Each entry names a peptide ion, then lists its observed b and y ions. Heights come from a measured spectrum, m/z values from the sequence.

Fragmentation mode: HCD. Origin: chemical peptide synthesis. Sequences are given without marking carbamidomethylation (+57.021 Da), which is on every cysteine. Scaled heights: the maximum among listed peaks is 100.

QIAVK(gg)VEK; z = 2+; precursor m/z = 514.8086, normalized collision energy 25
147.11 (17) [y1]
242.15 (25) [b2]
276.16 (14) [y2]
313.19 (6) [b3]
358.72 (11) [y5^2]
375.22 (23) [y3]
394.24 (35) [y6^2]
412.26 (3) [b4]
450.78 (3) [y7^2]
617.36 (83) [y4]
716.43 (27) [y5]
787.47 (100) [y6]
882.50 (2) [b7]
900.55 (5) [y7]

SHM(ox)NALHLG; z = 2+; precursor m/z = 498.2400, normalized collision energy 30
189.12 (26) [y2]
225.10 (81) [b2]
279.11 (2) [b5^2]
326.18 (32) [y3]
372.13 (5) [b3]
404.18 (100) [b7^2]
439.27 (5) [y4]
454.72 (22) [y8^2]
460.72 (17) [b8^2]
486.18 (3) [b4]
510.30 (4) [y5]
557.21 (18) [b5]
624.35 (8) [y6]
670.30 (53) [b6]
771.38 (23) [y7]
807.36 (9) [b7]

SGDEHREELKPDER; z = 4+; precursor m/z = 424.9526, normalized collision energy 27
145.06 (13) [b2]
175.12 (4) [y1]
258.62 (25) [y4^2]
260.09 (6) [b3]
304.16 (42) [y2]
322.67 (3) [y5^2]
341.65 (1) [b6^2]
379.21 (6) [y6^2]
391.21 (6) [y9^3]
394.52 (1) [b10^3]
419.19 (7) [y3]
426.87 (1) [b11^3]
436.89 (21) [y10^3]
465.22 (3) [b12^3]
470.69 (12) [b8^2]
479.91 (22) [y11^3]
508.26 (3) [y8^2]
516.24 (51) [y4]
518.25 (58) [y12^3]
527.23 (7) [b9^2]
537.26 (100) [y13^3]
586.31 (3) [y9^2]
591.28 (4) [b10^2]
644.34 (3) [y5]
940.38 (1) [b8]
1053.46 (1) [b9]

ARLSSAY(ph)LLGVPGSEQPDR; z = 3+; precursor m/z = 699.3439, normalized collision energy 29
175.12 (4) [y1]
387.20 (6) [y3]
415.18 (7) [b7^2]
443.21 (79) [y8^2]
471.73 (6) [b8^2]
492.74 (2) [y9^2]
515.26 (5) [y4]
528.27 (3) [b9^2]
556.78 (9) [b10^2]
644.30 (2) [y5]
731.33 (5) [y6]
788.35 (13) [y7]
829.36 (12) [b7]
885.41 (100) [y8]
942.44 (19) [b8]
984.47 (1) [y9]
1041.50 (10) [y10]
1055.53 (8) [b9]
1112.55 (41) [b10]
1211.62 (29) [b11]

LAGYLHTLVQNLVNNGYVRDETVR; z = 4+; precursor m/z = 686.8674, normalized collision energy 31
175.12 (11) [y1]
185.13 (27) [b2]
242.15 (5) [b3]
274.19 (1) [y2]
375.24 (6) [y3]
378.71 (3) [b7^2]
405.21 (2) [b4]
435.25 (3) [b8^2]
437.74 (1) [y7^2]
484.78 (2) [b9^2]
504.28 (12) [y4]
519.27 (1) [y8^2]
547.78 (8) [y9^2]
548.81 (6) [b10^2]
604.80 (12) [y10^2]
605.83 (11) [b11^2]
619.30 (2) [y5]
655.36 (4) [b6]
661.83 (76) [y11^2]
711.36 (100) [y12^2]
743.06 (9) [y19^3]
756.40 (8) [b7]
767.90 (23) [y13^2]
775.41 (3) [y6]
780.75 (3) [y20^3]
824.92 (43) [y14^2]
854.11 (14) [y22^3]
854.46 (23) [b16^2]
857.45 (2) [b23^3]
869.49 (9) [b8]
877.79 (10) [y23^3]
888.95 (17) [y15^2]
938.49 (10) [y16^2]
968.56 (10) [b9]
995.03 (8) [y17^2]
1037.54 (5) [y8]
1045.55 (13) [y18^2]
1096.61 (4) [b10]
1114.08 (5) [y19^2]
1210.66 (5) [b11]

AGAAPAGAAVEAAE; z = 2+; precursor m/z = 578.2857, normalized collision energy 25
129.07 (2) [b2]
148.06 (100) [y1]
200.10 (30) [b3]
219.10 (68) [y2]
271.14 (43) [b4]
290.13 (17) [y3]
368.19 (12) [b5]
419.18 (13) [y4]
439.23 (9) [b6]
496.25 (12) [b7]
518.25 (7) [y5]
567.29 (42) [b8]
589.28 (20) [y6]
638.33 (19) [b9]
717.34 (2) [y8]
737.39 (21) [b10]
866.44 (43) [b11]
885.43 (30) [y10]
937.47 (50) [b12]
956.47 (2) [y11]
1008.51 (23) [b13]

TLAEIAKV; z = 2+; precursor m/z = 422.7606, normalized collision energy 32
118.09 (5) [y1]
215.14 (77) [b2]
246.18 (70) [y2]
286.18 (17) [b3]
317.22 (50) [y3]
415.22 (7) [b4]
430.30 (29) [y4]
559.34 (23) [y5]
630.38 (100) [y6]
743.47 (7) [y7]

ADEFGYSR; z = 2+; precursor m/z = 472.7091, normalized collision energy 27
175.12 (4) [y1]
187.07 (45) [b2]
262.15 (18) [y2]
315.16 (4) [y5^2]
316.11 (25) [b3]
425.21 (12) [y3]
463.18 (1) [b4]
482.24 (100) [y4]
629.30 (74) [y5]
758.35 (41) [y6]
873.37 (13) [y7]

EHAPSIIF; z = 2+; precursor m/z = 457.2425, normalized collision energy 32
166.09 (84) [y1]
267.11 (42) [b2]
279.17 (12) [y2]
338.15 (100) [b3]
522.23 (22) [b5]
635.31 (50) [b6]
748.40 (10) [b7]

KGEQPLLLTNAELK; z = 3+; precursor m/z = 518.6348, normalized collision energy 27
147.11 (3) [y1]
222.12 (2) [b4^2]
260.20 (10) [y2]
270.64 (40) [b5^2]
327.18 (27) [b6^2]
338.19 (6) [y6^2]
383.73 (8) [b7^2]
389.24 (3) [y3]
394.73 (11) [y7^2]
440.27 (4) [b8^2]
443.22 (66) [b4]
451.27 (2) [y8^2]
460.28 (10) [y4]
490.79 (6) [b9^2]
540.28 (27) [b5]
556.34 (3) [y10^2]
574.32 (34) [y5]
583.33 (2) [b11^2]
653.36 (81) [b6]
675.37 (100) [y6]
766.45 (81) [b7]
788.45 (78) [y7]
879.53 (15) [b8]
901.54 (52) [y8]
1014.62 (1) [y9]

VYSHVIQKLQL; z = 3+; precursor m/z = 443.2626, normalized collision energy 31
132.10 (26) [y1]
260.16 (40) [y2]
263.14 (10) [b2]
373.24 (11) [y3]
478.27 (13) [b8^2]
487.23 (100) [b4]
489.81 (74) [y8^2]
501.34 (53) [y4]
533.32 (41) [y9^2]
586.30 (17) [b5]
614.86 (40) [y10^2]
629.40 (43) [y5]
699.38 (6) [b6]
742.48 (71) [y6]
827.44 (9) [b7]
841.55 (43) [y7]

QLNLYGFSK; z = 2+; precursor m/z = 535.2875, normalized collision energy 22
147.11 (6) [y1]
234.14 (20) [y2]
242.15 (22) [b2]
356.19 (4) [b3]
357.69 (1) [y6^2]
381.21 (8) [y3]
414.72 (12) [y7^2]
438.23 (82) [y4]
469.28 (3) [b4]
601.30 (100) [y5]
632.34 (2) [b5]
714.38 (28) [y6]
828.43 (69) [y7]
923.46 (1) [b8]
941.51 (7) [y8]